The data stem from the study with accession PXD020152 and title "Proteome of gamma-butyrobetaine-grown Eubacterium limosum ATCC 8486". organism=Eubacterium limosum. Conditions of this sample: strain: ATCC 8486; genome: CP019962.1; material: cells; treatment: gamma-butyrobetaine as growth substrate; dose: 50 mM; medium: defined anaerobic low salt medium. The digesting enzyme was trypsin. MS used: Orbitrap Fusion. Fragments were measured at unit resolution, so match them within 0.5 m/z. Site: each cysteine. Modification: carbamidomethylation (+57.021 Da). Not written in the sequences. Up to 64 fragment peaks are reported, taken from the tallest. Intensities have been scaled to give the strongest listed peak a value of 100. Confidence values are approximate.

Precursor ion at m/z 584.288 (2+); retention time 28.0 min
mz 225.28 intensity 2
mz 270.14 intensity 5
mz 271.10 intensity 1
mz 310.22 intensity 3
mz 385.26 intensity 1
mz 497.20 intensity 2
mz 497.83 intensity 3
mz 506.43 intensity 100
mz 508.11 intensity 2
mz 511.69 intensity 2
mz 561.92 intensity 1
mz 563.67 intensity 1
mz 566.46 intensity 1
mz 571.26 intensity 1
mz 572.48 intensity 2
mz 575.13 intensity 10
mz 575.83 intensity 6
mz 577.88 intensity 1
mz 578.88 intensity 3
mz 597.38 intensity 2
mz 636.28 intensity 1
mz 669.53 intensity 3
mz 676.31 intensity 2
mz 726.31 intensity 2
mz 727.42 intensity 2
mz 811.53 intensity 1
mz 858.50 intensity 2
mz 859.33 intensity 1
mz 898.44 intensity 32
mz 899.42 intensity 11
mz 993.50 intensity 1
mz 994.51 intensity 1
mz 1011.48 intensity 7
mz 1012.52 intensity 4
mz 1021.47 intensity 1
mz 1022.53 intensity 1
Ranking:
#1 GVIN(+0.98)GETWYK (99%)
PTMs: deamidation on N4; Theoretical neutral mass: 1166.5608 Da; Intensity explained: 81%; Measured neutral mass: 1166.561 Da
Peaks accounted for: b3 270.14, y2 310.22, y8-H2O++ 497.20, y8++ 506.43, b6 571.26, p-H2O++ 575.13, y5 726.31, b8 858.50, b8 isotope 859.33, y7 898.44, y7 isotope 899.42, y8 1011.48, y8 isotope 1012.52, b9 1021.47